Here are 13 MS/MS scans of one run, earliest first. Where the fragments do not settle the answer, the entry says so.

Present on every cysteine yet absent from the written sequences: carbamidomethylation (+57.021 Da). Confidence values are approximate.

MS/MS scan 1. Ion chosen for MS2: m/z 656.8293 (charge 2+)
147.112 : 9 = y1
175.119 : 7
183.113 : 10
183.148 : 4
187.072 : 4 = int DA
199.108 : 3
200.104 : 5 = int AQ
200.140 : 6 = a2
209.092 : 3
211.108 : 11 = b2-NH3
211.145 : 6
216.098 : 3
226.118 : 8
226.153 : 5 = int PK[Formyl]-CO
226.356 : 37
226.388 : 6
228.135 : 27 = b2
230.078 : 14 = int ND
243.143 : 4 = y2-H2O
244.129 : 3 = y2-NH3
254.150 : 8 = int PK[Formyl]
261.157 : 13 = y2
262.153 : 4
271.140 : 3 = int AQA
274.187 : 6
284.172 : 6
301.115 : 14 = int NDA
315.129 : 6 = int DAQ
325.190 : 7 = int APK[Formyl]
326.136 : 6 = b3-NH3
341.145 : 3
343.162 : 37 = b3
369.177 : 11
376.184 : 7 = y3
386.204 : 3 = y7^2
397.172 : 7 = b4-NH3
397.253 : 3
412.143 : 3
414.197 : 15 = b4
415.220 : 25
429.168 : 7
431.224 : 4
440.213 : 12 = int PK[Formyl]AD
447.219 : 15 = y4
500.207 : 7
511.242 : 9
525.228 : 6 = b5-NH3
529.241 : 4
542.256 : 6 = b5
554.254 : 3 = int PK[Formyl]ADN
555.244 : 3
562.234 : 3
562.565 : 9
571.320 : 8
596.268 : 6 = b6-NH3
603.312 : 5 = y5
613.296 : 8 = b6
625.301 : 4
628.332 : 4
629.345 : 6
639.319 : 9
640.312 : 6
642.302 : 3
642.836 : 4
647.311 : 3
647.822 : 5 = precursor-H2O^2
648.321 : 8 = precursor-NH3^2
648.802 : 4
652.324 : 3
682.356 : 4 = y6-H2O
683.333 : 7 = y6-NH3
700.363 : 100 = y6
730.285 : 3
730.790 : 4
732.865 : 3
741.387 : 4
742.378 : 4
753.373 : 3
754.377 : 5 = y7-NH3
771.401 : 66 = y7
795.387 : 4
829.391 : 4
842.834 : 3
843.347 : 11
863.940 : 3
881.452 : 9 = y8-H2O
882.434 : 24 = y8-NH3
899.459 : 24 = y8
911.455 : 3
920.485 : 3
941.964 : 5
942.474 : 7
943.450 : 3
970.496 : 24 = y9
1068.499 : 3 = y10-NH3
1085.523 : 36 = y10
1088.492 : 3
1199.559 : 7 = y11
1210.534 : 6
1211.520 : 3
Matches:
  LNDAQAPK[Formyl]ADNK (prob. 0.90)
Molecular formula: C54H89N17O21
Protein: Immunoglobulin G-binding protein A (spa, P38507)
Residues: 262-273
Order taken from the database: none

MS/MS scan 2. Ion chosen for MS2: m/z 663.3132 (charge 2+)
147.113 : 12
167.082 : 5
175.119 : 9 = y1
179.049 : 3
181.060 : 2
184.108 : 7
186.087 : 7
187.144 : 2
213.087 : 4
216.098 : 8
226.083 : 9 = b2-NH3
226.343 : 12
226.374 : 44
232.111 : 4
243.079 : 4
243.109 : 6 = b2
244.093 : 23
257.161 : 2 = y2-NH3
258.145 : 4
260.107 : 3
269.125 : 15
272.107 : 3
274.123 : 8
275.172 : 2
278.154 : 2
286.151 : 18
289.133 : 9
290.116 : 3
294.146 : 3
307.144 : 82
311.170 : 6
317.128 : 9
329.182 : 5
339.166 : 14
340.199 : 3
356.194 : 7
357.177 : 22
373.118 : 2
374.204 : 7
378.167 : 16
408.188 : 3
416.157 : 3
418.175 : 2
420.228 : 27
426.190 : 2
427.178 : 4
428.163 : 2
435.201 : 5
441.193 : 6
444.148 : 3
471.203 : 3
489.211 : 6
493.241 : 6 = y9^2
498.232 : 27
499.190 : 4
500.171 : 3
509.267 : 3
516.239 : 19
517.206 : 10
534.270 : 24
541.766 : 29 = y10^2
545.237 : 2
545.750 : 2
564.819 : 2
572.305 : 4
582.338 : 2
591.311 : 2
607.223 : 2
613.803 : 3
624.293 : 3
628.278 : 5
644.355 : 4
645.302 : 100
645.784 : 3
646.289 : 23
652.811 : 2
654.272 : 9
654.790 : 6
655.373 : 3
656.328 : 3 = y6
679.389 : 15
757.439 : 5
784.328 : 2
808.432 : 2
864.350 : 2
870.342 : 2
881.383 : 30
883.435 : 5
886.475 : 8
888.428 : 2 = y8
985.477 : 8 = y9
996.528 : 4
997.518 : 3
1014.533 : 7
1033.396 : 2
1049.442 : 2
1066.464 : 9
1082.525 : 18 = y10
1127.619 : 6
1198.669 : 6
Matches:
  NQPPTMGMGHVR picked at isotope +1 (prob. 0.35)
  N[Deamidated]QPPTMGMGHVR (prob. 0.10)
  NQ[Deamidated]PPTMGMGHVR (prob. 0.05)
Either deamidation, or the instrument picked a heavier isotope.

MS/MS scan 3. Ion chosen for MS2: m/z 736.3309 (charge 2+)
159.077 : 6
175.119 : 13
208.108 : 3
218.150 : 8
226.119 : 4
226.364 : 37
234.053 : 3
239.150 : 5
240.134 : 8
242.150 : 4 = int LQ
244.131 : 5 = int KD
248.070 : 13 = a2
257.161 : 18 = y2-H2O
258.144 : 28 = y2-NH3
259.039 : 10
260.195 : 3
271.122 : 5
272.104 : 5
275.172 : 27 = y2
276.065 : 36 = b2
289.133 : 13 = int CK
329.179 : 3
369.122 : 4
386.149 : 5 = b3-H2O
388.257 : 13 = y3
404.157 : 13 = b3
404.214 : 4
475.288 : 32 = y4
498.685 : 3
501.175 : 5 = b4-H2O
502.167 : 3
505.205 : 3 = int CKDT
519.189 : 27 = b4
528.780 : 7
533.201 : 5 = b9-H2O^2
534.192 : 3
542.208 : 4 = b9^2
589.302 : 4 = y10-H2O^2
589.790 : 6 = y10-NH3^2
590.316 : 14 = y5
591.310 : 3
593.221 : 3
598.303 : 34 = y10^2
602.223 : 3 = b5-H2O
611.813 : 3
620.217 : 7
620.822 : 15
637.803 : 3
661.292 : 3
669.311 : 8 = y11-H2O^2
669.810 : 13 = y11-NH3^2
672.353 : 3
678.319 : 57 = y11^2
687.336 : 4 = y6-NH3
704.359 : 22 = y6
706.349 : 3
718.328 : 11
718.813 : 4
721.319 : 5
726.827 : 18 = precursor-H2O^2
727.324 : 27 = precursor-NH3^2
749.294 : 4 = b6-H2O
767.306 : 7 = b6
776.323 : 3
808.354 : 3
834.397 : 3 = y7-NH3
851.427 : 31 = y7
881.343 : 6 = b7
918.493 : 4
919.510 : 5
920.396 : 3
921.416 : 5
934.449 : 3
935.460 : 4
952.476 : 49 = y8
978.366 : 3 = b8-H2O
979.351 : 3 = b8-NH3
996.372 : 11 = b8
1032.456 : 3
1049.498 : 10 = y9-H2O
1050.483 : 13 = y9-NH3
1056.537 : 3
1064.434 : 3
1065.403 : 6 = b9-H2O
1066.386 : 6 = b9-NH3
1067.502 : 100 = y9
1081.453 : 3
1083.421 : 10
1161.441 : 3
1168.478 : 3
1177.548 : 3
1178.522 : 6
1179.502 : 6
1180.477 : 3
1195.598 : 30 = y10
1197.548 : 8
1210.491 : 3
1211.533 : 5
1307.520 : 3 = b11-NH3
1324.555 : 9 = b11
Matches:
  DCKDTFNDSLQK picked at isotope +1 (prob. 0.99)
Molecular formula: C60H95N17O24S
Protein: Isoform 5 of Synaptotagmin-like protein 2 (SYTL2, Q9HCH5-7)
Residues: 160-171
Order taken from the database: none

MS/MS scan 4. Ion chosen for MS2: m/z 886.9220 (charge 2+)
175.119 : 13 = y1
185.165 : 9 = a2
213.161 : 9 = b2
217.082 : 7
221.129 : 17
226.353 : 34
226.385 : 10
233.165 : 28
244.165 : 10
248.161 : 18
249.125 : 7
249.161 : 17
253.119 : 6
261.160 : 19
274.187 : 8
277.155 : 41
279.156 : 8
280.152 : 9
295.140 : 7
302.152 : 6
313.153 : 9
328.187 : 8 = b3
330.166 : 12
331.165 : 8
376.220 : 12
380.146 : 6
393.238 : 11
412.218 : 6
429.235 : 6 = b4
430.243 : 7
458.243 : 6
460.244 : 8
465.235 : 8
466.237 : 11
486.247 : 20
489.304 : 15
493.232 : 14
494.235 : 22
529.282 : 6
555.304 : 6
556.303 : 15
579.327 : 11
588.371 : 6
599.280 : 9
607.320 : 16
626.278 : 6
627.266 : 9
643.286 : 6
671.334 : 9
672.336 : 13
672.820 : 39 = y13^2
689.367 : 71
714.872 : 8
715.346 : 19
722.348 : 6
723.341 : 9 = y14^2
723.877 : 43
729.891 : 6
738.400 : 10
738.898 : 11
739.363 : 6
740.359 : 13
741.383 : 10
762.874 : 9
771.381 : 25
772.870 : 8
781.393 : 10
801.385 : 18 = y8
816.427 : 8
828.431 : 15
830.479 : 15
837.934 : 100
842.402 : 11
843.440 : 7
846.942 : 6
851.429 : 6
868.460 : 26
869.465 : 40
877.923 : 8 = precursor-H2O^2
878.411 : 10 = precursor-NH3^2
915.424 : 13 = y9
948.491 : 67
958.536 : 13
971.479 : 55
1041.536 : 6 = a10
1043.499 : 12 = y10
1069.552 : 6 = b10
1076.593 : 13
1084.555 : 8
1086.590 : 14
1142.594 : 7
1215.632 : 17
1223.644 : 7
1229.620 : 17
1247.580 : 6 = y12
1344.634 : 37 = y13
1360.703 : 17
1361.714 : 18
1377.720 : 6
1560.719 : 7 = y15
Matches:
  IVDTPGFQNPEQGGSAR (prob. 0.85)
Molecular formula: C75H117N23O27
Protein: Unconventional myosin-XVIIIa (MYO18A, Q92614)
Residues: 787-803
Order taken from the database: I1-V2, G6-F7, E11-A16

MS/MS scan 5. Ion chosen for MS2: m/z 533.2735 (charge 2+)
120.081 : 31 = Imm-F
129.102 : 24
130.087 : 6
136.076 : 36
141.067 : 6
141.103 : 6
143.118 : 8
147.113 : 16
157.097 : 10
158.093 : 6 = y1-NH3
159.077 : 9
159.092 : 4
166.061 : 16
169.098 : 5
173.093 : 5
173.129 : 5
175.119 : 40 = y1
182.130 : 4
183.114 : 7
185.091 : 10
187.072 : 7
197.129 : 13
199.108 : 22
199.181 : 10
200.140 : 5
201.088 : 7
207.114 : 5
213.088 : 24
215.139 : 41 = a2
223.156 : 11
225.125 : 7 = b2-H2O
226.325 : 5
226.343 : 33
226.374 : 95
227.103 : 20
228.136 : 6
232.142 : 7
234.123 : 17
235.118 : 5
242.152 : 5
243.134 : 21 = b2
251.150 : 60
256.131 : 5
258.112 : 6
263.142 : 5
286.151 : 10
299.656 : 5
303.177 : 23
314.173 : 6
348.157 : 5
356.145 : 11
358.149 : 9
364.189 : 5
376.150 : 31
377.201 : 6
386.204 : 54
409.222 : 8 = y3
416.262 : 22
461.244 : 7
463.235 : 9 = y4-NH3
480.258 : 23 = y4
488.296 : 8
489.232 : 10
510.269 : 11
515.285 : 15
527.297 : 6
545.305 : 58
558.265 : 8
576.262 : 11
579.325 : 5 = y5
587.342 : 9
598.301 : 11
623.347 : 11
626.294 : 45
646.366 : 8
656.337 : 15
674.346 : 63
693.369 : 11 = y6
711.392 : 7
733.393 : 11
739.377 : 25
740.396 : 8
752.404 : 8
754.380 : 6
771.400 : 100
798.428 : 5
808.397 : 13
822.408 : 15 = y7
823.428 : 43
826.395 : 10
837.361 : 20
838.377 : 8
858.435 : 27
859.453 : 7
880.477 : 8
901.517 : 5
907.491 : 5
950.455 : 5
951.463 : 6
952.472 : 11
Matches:
  ELENVASFR picked at isotope +1 (prob. 0.90)
Molecular formula: C46H73N13O16
Protein: Phosphatidylinositol-3,5-bisphosphate 3-phosphatase MTMR4 (MTMR4, Q9NYA4)
Residues: 203-211
Order taken from the database: E1-L2, S7-F8

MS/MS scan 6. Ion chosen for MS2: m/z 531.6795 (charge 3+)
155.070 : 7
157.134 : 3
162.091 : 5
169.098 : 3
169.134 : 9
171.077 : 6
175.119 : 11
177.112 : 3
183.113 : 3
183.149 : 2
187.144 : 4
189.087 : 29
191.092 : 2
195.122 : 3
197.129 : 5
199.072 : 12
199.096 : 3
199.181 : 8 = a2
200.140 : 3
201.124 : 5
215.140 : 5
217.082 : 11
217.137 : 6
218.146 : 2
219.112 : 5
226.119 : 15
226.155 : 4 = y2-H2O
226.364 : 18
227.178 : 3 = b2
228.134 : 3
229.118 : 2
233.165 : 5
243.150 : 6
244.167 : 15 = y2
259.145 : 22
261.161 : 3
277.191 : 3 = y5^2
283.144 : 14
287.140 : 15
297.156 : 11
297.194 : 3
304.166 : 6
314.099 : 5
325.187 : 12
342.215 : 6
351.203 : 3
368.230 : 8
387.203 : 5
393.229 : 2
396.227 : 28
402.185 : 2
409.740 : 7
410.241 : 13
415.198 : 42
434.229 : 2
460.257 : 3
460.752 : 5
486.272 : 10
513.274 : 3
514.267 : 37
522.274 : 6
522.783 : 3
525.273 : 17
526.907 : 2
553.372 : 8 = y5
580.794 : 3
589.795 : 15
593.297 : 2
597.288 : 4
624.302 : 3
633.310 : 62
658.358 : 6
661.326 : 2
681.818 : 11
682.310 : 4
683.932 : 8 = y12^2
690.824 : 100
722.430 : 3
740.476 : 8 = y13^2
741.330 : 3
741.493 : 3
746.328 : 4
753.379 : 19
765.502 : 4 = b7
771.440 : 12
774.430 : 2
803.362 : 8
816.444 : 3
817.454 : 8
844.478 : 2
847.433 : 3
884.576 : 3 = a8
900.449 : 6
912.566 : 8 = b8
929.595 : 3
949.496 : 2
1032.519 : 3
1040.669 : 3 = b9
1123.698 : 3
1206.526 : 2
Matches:
  ILIRPTAFKPVLPK (prob. 0.55)

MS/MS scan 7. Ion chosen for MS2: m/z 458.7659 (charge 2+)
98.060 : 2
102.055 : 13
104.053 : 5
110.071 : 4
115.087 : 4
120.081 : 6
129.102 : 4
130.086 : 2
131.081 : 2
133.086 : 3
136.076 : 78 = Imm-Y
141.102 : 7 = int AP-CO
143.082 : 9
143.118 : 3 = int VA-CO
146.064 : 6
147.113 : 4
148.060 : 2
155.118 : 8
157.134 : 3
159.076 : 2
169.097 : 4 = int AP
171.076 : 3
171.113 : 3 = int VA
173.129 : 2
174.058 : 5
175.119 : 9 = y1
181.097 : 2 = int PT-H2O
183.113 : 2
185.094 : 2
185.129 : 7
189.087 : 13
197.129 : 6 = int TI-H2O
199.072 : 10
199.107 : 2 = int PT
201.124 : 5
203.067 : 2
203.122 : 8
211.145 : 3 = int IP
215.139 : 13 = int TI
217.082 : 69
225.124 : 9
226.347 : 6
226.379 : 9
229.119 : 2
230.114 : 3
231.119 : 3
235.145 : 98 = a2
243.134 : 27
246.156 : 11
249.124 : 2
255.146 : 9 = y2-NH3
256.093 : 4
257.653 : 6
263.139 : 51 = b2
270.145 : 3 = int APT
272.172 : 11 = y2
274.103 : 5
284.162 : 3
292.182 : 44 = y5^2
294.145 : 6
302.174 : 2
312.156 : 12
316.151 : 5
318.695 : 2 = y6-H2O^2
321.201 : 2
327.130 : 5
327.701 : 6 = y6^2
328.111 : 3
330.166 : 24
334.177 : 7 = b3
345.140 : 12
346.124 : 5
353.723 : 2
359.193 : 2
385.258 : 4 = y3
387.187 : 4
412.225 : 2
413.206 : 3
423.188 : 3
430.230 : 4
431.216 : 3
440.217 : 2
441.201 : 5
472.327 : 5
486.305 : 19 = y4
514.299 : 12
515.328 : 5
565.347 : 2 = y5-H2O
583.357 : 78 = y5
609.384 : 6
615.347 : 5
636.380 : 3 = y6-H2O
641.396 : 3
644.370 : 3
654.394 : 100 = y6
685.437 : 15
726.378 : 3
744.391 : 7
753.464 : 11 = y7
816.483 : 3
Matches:
  YVAPTIPR (prob. 0.99)
Molecular formula: C43H69N11O11
Protein: Protein phosphatase 1 regulatory subunit 12A (PPP1R12A, O14974)
Residues: 496-503
Order taken from the database: none

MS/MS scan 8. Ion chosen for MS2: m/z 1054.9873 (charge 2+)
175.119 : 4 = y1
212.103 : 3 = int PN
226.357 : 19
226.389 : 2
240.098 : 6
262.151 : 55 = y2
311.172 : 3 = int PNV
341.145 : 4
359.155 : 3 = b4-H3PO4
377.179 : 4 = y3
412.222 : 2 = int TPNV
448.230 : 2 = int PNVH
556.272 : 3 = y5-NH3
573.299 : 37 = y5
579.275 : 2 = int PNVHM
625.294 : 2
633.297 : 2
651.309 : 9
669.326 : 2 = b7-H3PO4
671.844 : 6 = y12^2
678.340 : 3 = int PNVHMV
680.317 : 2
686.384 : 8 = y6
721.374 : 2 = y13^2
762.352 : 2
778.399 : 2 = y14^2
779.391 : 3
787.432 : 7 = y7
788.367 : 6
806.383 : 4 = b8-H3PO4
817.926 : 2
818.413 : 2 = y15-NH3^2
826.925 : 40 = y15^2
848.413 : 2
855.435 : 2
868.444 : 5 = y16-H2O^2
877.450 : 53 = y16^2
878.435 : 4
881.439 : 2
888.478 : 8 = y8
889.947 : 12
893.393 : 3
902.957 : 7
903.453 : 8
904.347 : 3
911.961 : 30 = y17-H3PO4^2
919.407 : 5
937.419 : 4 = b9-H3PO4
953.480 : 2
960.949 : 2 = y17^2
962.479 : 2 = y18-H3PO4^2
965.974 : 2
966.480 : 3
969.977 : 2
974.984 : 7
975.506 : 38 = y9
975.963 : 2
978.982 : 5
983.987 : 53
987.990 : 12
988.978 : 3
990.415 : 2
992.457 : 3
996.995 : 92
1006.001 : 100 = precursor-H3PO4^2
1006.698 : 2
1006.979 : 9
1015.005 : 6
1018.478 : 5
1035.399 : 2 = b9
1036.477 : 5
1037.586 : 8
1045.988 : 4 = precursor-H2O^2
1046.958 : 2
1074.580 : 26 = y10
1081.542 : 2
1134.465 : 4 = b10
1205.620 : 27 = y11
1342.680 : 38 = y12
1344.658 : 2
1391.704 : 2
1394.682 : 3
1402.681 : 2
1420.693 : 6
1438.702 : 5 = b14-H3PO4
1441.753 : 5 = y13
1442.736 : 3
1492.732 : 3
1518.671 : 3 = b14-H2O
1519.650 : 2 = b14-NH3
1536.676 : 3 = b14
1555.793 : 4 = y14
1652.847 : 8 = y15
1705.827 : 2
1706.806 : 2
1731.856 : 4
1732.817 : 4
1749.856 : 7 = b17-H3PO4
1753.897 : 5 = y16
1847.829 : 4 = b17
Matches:
  STS[Phospho]TPNVHMVSTTLPVDSR (prob. 0.85)
  STST[Phospho]PNVHMVSTTLPVDSR (prob. 0.10)
The doubt is over which residue is modified.
Molecular formula: C84H142N25O34PS
Protein: RAF proto-oncogene serine/threonine-protein kinase (RAF1, P04049)
Residues: 257-275
Order taken from the database: S1-T2, P15-V16

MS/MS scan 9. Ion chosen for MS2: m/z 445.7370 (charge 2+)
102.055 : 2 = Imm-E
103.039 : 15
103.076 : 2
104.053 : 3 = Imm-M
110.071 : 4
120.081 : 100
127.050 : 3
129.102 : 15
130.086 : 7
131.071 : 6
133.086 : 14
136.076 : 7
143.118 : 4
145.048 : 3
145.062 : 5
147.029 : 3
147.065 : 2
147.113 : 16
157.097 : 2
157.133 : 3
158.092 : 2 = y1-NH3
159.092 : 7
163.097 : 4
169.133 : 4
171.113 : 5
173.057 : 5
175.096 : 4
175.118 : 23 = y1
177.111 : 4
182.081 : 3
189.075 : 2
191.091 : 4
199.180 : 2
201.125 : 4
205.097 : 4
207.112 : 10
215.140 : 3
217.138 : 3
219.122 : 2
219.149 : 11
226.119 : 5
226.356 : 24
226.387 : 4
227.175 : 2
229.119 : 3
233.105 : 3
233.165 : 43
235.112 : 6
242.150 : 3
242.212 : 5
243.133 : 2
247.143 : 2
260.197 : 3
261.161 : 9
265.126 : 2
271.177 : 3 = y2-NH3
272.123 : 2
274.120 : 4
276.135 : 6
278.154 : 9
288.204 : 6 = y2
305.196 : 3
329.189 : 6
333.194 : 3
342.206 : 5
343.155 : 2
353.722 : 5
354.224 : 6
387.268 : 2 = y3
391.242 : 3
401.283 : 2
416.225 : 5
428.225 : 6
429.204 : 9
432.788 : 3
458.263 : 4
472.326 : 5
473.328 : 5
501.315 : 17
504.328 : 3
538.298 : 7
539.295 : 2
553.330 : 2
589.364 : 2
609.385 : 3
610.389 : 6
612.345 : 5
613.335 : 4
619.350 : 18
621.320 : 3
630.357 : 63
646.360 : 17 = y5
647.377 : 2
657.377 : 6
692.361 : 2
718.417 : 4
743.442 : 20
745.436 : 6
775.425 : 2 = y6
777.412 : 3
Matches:
  NEMQVLR picked at isotope +1 (prob. 0.65)

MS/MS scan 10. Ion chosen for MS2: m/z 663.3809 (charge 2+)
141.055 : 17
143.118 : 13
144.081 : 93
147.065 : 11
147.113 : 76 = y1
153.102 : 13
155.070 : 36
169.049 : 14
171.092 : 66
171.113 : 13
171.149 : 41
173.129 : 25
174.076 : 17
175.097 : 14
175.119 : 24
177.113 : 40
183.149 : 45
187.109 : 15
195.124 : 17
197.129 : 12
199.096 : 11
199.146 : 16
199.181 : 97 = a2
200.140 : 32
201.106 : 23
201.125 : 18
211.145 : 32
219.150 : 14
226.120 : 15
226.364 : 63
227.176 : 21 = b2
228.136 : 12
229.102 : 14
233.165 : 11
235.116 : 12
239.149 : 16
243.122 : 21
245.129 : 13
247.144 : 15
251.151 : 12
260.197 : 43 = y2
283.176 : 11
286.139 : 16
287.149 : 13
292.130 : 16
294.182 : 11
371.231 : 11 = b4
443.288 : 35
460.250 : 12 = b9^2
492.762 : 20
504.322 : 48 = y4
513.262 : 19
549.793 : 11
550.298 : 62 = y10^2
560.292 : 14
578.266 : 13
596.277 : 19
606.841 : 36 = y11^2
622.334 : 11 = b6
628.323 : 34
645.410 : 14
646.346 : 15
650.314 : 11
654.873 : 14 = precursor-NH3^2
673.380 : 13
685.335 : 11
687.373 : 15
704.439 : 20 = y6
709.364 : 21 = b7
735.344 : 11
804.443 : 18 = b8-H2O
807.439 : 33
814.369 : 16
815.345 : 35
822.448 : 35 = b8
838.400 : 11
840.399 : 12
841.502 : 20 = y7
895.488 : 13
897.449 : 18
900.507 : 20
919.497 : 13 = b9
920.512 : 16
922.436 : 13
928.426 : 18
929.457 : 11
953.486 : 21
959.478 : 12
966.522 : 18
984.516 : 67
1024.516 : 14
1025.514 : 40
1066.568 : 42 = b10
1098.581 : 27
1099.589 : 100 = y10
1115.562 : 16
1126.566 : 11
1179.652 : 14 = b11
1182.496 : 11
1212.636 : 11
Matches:
  LIGSNHSLPFLK (prob. 0.99)
Molecular formula: C62H100N16O16
Protein: Protein transport protein Sec16A (SEC16A, O15027)
Residues: 1762-1773
Order taken from the database: G3-S4

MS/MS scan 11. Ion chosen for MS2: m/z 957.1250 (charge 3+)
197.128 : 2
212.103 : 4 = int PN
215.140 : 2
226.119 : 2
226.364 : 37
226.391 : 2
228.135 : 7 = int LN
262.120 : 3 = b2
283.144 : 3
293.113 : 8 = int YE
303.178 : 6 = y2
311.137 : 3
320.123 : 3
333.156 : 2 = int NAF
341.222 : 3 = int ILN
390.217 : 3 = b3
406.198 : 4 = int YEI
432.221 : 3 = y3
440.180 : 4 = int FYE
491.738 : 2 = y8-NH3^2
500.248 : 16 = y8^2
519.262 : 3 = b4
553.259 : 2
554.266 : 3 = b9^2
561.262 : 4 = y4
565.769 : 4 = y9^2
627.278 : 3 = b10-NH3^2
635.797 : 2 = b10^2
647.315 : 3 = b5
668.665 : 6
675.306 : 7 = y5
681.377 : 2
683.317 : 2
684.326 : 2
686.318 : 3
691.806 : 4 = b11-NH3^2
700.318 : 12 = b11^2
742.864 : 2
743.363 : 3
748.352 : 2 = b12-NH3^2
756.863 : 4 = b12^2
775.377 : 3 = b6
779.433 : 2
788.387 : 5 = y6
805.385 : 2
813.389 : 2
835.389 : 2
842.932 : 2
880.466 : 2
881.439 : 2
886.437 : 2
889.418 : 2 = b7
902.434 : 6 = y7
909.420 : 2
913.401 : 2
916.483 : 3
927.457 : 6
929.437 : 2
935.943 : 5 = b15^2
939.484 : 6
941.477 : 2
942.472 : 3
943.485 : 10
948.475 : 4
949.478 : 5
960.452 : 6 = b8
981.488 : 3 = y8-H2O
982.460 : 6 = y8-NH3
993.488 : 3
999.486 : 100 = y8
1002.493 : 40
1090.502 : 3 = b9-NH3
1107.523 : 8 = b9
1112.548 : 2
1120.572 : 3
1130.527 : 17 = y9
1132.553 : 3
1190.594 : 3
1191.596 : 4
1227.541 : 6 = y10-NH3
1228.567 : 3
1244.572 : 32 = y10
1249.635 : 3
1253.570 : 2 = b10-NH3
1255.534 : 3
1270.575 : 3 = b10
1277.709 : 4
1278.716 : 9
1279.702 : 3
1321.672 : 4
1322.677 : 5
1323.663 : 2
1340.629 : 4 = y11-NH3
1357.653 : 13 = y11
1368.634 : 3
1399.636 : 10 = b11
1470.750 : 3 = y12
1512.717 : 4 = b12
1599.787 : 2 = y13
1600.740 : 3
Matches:
  FNKEQQNAFYEILNMPNLNEEQR (prob. 0.99)
Molecular formula: C125H189N35O41S
Protein: Immunoglobulin G-binding protein A (spa, P38507)
Residues: 158-180
Order taken from the database: F1-N2, Q22-R23

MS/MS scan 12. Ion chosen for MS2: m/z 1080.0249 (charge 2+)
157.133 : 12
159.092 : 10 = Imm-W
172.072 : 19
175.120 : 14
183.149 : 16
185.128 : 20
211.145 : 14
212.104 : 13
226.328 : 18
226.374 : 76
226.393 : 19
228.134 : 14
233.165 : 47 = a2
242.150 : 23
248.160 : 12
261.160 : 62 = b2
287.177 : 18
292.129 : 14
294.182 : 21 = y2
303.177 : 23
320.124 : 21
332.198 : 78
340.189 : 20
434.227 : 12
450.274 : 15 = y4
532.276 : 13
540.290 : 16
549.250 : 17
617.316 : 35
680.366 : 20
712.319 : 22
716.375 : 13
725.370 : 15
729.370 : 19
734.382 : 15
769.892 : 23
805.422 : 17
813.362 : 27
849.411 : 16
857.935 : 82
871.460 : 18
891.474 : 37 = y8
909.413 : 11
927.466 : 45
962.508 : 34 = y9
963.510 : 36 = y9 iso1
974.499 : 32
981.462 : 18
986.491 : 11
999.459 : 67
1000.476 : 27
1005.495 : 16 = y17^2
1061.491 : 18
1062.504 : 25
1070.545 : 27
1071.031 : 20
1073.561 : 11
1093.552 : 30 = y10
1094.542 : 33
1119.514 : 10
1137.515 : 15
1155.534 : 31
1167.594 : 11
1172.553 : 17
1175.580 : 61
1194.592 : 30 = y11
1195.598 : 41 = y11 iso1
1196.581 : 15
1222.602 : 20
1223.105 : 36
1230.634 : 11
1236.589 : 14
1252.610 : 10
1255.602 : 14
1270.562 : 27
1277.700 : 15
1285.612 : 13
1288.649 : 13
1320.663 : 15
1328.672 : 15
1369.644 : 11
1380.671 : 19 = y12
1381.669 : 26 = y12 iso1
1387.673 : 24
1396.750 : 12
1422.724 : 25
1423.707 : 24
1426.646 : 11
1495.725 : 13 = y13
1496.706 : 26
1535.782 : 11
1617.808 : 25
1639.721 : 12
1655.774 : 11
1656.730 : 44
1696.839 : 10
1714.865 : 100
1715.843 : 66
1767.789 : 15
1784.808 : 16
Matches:
  FLIQCDWTMAGQQQGVFK picked at isotope +2 (prob. 0.90)
Molecular formula: C97H145N25O27S2
Protein: Protein TANC2 (TANC2, Q9HCD6)
Residues: 969-986
Order taken from the database: I3-C5, G11-Q14, G15-V16, F17-K18

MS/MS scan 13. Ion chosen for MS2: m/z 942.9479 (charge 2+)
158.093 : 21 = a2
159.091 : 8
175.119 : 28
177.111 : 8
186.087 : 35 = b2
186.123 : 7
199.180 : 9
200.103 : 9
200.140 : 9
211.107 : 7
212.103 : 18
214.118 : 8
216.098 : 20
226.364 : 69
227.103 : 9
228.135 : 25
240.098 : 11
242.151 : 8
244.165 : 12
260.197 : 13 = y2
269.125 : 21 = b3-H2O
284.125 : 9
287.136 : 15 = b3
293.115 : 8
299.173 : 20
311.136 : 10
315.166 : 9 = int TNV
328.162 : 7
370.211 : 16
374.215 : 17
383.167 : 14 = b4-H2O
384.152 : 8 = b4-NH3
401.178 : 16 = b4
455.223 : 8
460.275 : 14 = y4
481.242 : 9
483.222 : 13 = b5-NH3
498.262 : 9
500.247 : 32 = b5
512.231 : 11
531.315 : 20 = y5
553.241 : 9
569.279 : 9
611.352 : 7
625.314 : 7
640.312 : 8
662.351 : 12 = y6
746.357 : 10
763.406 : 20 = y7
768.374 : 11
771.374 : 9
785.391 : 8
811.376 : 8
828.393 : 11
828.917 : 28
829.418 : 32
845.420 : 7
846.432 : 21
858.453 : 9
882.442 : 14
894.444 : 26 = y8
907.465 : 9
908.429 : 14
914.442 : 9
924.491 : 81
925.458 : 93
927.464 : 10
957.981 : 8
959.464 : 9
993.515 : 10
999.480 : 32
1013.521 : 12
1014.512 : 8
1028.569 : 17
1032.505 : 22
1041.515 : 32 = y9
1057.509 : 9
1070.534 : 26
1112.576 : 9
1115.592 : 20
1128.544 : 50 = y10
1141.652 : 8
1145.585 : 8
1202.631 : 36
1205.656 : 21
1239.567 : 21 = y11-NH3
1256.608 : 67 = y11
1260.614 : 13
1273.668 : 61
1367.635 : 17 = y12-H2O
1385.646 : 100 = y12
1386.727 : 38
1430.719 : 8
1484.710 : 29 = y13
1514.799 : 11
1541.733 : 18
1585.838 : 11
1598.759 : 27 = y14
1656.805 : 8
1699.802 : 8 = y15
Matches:
  NATNVEQSFMTMAAEIK (prob. 0.90)
Molecular formula: C79H129N21O28S2
Order taken from the database: N1-A2, A14-E15, I16-K17

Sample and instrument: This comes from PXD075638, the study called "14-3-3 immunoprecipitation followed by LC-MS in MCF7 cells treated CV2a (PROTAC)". organism=Homo sapiens. The digest was prepared with trypsin. Instrument = Orbitrap Exploris 480; fragmentation = HCD.